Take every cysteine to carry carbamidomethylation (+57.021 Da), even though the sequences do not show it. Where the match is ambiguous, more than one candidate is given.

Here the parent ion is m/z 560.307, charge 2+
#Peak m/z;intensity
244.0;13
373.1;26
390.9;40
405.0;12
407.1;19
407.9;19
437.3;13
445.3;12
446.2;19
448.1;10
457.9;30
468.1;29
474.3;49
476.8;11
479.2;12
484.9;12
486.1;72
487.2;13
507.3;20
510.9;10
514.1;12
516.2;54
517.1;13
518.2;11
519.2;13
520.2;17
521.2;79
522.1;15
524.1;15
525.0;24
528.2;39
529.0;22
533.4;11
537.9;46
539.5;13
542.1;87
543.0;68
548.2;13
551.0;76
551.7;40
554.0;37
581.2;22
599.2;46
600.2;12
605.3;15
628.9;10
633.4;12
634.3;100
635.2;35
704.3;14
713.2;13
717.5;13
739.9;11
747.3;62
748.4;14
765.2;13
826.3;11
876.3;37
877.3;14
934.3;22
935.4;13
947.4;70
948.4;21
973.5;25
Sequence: TAAEIINLM[+15.9949]K
ID confidence: 99%
Matched intensity: 50%
Residues whose order the peaks leave open: T1-A2
Interpreted peaks: 244.0 [b(3)] | 373.1 [b(4)] | 407.1 [y(3)] | 468.1 [b(5)-H2O] | 474.3 [y(8)++] | 486.1 [b(5)] | 487.2 [b(5) iso1] | 521.2 [y(4)] | 522.1 [y(4) iso1] | 551.0 [p-H2O++] | 581.2 [b(6)-H2O] | 599.2 [b(6)] | 600.2 [b(6) iso1] | 634.3 [y(5)] | 635.2 [y(5) iso1] | 713.2 [b(7)] | 747.3 [y(6)] | 748.4 [y(6) iso1] | 826.3 [b(8)] | 876.3 [y(7)] | 877.3 [y(7) iso1] | 947.4 [y(8)] | 948.4 [y(8) iso1] | 973.5 [b(9)]

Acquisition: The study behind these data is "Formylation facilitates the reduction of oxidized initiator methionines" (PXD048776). The sample originates from Escherichia coli. Digest: trypsin. The data were collected using CID fragmentation. Fragment tolerance: 0.5 m/z.